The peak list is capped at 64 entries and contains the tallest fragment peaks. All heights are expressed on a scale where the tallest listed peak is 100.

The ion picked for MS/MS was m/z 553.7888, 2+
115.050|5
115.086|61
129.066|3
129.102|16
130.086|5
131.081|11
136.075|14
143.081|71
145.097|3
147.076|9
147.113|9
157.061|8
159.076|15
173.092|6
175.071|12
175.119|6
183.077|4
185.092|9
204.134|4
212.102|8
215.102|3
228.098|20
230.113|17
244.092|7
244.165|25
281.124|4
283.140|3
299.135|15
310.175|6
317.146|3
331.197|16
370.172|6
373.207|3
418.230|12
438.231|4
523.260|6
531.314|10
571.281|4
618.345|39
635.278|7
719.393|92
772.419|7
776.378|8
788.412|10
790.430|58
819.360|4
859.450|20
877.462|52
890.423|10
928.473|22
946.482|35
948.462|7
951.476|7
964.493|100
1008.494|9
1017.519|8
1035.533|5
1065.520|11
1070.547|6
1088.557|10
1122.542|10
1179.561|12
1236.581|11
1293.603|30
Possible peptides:
1. AASSATSLSSPK (99%)
Molecular formula: C45H79N13O19; Theoretical neutral mass: 1105.5615 Da; Explained intensity: 75%; Observed mass: 1105.563 Da; Cleavage: one end was not made by the enzyme
Assigned peaks: 964.493 (y10); 719.393 (y7); 143.081 (b2); 115.086 (a2); 790.430 (y8); 877.462 (y9); 618.345 (y6); 946.482 (y10-H2O); 244.165 (y2); 859.450 (y9-H2O); 230.113 (b3); 129.102 (y1-H2O); 331.197 (y3); 299.135 (b4-H2O); 159.076 (AS internal); 418.230 (y4); 175.071 (SS internal); 131.081 (AS-CO internal); 531.314 (y5); 185.092 (SP internal); 147.113 (y1); 147.076 (SS-CO internal); 157.061 (SS-H2O internal); 212.102 (b3-H2O); 776.378 (b9); 1017.519 (y11-H2O); 772.419 (y8-H2O); 370.172 (b5-H2O); 173.092 (AT internal); 1035.533 (y11); 130.086 (y1-NH3); 317.146 (b4); 373.207 (ATSL internal); 145.097 (AT-CO internal)

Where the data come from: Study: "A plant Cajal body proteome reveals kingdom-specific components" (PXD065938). The sample originates from Nicotiana benthamiana. Conditions of this sample: material: leaf nuclear fractions and isolated Cajal bodies; extract: fluorescence-activated sorted nuclei and particles, crosslink reversed; method: label-free, Orbitrap Exploris 480, top20 HCD; pooled peak list. Digestion was done with trypsin. Fragments with a clear isotope pattern were recalculated as singly charged ions.